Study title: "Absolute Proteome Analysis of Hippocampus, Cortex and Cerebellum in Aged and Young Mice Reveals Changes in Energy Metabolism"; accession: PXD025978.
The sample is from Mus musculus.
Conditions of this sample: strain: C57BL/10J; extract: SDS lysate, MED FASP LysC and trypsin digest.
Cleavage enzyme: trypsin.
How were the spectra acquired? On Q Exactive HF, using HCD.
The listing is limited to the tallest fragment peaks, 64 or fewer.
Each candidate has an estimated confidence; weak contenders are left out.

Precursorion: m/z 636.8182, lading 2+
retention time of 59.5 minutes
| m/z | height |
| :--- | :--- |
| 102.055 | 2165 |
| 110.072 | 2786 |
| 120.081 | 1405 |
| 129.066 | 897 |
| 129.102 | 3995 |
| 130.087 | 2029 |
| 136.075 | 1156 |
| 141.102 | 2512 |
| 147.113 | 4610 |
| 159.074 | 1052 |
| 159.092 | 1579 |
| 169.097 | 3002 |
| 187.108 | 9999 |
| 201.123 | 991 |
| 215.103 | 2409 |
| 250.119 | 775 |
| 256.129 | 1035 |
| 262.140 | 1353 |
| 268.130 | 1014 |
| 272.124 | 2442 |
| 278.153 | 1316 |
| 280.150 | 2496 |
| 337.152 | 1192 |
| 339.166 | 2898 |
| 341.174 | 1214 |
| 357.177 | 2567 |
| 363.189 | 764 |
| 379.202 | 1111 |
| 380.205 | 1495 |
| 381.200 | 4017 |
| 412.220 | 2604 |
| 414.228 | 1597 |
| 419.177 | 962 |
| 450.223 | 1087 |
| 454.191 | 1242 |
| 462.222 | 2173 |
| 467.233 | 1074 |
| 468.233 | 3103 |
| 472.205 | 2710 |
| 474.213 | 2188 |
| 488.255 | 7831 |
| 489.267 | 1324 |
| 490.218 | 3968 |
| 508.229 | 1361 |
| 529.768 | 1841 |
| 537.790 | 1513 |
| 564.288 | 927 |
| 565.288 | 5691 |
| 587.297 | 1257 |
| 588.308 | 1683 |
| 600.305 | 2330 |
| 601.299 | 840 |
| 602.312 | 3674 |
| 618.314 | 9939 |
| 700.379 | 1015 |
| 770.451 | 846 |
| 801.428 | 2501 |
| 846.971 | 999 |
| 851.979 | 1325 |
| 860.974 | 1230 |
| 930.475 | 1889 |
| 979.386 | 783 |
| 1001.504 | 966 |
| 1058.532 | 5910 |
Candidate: DVGAETLLHSCK
How sure: 99%
Calculated monoisotopic mass: 1271.6180 Da | Error: +3.0 ppm | Protein match: Cytosolic non-specific dipeptidase (Cndp2, Q9D1A2) | Protein's organism: Mus musculus | Precursor neutral mass: 1271.622 Da | Order taken from the database: D1-V2
Peak identities: 102.055 [immonium E], 110.072 [immonium H], 129.102 [y1-18], 130.087 [y1-17], 147.113 [y1], 187.108 [a2], 215.103 [b2], 250.119 [y2], 272.124 [b3], 337.152 [y3], 357.177 [int. VGAE], 454.191 [b5-18], 472.205 [b5], 474.213 [y4], 529.768 [y10^2], 587.297 [y5], 700.379 [y6], 801.428 [y7], 930.475 [y8], 1001.504 [y9], 1058.532 [y10]